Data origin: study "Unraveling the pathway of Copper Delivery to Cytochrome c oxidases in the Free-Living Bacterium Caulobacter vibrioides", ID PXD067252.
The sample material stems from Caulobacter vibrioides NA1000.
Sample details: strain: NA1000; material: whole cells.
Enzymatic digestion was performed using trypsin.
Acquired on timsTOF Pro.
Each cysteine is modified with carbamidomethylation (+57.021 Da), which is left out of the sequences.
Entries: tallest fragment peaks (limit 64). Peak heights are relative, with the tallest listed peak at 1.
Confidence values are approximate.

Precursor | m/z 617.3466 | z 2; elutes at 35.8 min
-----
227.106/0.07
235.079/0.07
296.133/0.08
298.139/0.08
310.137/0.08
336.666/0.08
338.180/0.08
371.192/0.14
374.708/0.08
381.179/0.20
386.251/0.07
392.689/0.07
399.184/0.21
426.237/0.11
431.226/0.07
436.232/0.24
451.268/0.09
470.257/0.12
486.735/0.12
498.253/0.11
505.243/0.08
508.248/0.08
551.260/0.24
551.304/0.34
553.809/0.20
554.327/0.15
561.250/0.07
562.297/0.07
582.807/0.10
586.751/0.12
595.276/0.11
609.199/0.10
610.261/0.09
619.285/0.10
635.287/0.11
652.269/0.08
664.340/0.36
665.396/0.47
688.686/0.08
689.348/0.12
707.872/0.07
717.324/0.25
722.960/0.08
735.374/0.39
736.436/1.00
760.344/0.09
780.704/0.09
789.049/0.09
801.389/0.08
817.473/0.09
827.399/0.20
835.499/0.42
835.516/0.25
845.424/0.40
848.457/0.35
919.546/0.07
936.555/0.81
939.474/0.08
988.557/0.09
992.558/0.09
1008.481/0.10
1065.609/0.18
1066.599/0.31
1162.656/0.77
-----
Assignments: 338.180 y2, 451.268 y3, 665.396 y5, 736.436 y6, 835.499 y7, 936.555 y8, 1065.609 y9, 1162.656 y10, 298.139 b3, 399.184 b4, 498.253 b5, 381.179 b4-H2O, 371.192 a4, 470.257 a5
Interpretation: APETVAITLYR
Posterior probability: 99%
Chemical formula: C56H92N14O17 | Calculated mass: 1232.6765 Da | Explained intensity: 40% | Order not shown by the fragments: I7-T8, Y10-R11